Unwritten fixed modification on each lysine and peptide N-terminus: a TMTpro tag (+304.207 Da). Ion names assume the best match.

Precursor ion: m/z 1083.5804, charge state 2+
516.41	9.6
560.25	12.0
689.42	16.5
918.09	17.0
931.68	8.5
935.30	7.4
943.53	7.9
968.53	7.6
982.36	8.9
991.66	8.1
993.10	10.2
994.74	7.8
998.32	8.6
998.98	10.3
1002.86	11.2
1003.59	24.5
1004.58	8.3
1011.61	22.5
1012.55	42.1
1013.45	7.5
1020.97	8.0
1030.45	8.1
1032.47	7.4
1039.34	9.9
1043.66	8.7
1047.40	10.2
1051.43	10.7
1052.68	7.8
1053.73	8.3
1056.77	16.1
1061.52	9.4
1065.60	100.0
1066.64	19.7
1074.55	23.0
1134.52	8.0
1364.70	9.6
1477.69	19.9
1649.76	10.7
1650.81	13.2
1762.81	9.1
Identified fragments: precursor-H2O^2 1074.55, y13 1477.69, b4 689.42, b13 1650.81, y15 1649.76, y9 1047.40, y12 1364.70, y4 516.41, y16 1762.81, y9-NH3 1030.45, y10 1134.52, b7 1032.47
First choice: VLGDITESEISSDLVER
P(correct): 0.99
Molecular formula: C86[13C]7H157N21[15N]2O35 | Backbone bonds with an ion: 7 of 16 | Protein match: Ubiquitin carboxyl-terminal hydrolase 7 (Usp7, Q9VYQ8) | Residues: 554-570

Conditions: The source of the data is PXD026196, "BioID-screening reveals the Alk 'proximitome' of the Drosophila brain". Species of origin: Drosophila melanogaster. Recorded for this sample: material: larval brain; extract: streptavidin pull-down of biotinylated proteins. The peptides result from digestion with trypsin. Instrument and fragmentation method: Orbitrap Fusion Lumos, CID. Fragment masses are of low resolution, good to about 0.5 m/z.